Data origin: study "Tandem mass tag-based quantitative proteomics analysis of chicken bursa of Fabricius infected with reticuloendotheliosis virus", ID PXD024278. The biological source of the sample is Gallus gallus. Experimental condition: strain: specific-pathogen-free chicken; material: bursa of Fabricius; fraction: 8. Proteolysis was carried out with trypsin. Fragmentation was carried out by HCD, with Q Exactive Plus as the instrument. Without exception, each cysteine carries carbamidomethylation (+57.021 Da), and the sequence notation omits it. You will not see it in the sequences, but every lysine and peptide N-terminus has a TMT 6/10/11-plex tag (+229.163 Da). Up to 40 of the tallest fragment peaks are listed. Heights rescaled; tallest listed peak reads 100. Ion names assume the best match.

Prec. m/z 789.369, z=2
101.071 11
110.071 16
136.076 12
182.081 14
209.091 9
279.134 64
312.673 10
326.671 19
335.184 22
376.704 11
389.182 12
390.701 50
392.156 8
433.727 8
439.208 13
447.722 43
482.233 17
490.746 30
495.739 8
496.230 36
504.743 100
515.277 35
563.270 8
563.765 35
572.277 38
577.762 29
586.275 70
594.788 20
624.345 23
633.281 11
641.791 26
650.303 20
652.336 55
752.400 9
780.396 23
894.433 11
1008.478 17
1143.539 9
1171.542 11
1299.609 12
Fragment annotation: b8++ = 504.743; b9++ = 586.275; y2 = 279.134; b5 = 652.336; b6++ = 390.701; b7++ = 447.722; b8-NH3++ = 496.230; b4 = 515.277; b9-NH3++ = 577.762; b10-NH3++ = 641.791; a5 = 624.345; b6 = 780.396; b10++ = 650.303; b8 = 1008.478; immonium H = 110.071; y1 = 182.081; b7-NH3++ = 439.208; y3-H2O = 389.182; immonium Y = 136.076; b10 = 1299.609; b9 = 1171.542; b7 = 894.433; immonium Q = 101.071; a6 = 752.400; b8-H2O++ = 495.739; int. NNY = 392.156
Suggested sequence: GGGNHQNNYQPY
How sure: 99%
PTMs: only the fixed ones
Formula: C65[13C]4H97N20[15N]O22
Calculated monoisotopic mass: 1576.7222 Da
Share of listed intensity explained: 75%
Cleavages seen: 8 of 11
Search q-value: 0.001
Source protein: Heterogeneous nuclear ribonucleoprotein D-like (HNRNPDL, Q5ZI72)
Location: 290-301